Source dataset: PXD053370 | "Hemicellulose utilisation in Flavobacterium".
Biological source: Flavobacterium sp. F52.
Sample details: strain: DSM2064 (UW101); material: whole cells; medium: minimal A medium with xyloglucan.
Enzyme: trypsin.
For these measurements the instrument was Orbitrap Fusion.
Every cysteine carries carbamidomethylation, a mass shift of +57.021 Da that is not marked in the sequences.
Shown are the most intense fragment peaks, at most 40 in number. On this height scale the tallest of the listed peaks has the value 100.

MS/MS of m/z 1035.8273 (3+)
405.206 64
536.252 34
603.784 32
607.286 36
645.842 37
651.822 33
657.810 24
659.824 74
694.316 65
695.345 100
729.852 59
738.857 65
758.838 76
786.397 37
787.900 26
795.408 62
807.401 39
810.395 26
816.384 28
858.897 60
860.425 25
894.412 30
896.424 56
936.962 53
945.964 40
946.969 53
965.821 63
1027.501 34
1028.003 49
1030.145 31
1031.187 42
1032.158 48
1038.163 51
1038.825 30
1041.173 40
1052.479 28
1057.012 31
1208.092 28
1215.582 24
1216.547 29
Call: LKEQMASMTANIASLN[+0.9840]SVYGGMLSAMSNKG, probable
Formula: C129H217N35O45S4; Calculated mass: 3104.4651 Da; Mass error: -1.6 ppm; Share of listed intensity explained: 63%; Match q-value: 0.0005; From protein: GldL (BB050_00768, A0A1G5KD82); Measured neutral mass: 3104.460 Da; Order not shown by the fragments: L1-I12, N16-S17, G20-M22, S27-G30
Fragment annotation: y4+ (405.21); y5+ (536.25); y6+ (607.29); y7+ (694.32); y8+ (807.40); y11+ (1052.48); y13++ (657.81); y15++ (758.84); y17++ (858.90); y18++ (894.41); b12++ (659.82); b13++ (695.35); b14++ (738.86); b15++ (795.41); b17++ (896.42); b18++ (945.96); b19++ (1027.50); b14-H2O++ (729.85); b15-H2O++ (786.40); b18-H2O++ (936.96); parent-NH3+++ (1030.15); b19++ M+1 (1028.00)